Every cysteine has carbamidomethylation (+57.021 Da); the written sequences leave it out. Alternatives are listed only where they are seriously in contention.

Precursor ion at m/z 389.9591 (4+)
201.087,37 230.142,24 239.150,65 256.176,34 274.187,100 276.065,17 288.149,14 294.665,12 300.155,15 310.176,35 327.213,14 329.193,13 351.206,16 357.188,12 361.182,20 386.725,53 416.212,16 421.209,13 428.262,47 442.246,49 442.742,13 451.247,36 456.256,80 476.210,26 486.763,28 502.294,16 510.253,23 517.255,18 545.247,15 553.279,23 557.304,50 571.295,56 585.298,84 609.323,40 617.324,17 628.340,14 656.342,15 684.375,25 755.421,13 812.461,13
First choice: VRAEEAEALEQRR
Estimated confidence: high
Elemental formula: C63H109N23O23
Neutral mass: 1555.807 Da
Residues whose order the peaks leave open: V1-R2, Q11-R13
What each peak is:
230.142	y3++
294.665	y4++
351.206	y5++
386.725	y6++
451.247	y7++
486.763	y8++
256.176	b2
327.213	b3
456.256	b4
585.298	b5
656.342	b6
571.295	y4-NH3
684.375	y5-NH3
755.421	y6-NH3
239.150	b2-NH3
428.262	a4
557.304	a5
628.340	a6
201.087	AE internal
357.188	RAE internal

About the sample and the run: The material is from Leishmania mexicana MHOM/GT/2001/U1103. Promastigotes extracted with 1% octylglucoside, then 1M NaCl; flagellar skeletons purified by sucrose gradient centrifugation; FASP tryptic digestion; LC-MS/MS on Q Exactive; label-free quantitation (SINQ). Sample conditions: strain: MHOM/GT/2001/U1103 Cas9 T7; material: flagellar skeletons (axonemes) of promastigotes; genotype: parental (Cas9 T7); extract: detergent- and salt-insoluble flagellar skeleton fraction. The proteins were cleaved with trypsin. Fragmentation was carried out by HCD, with Q Exactive as the instrument.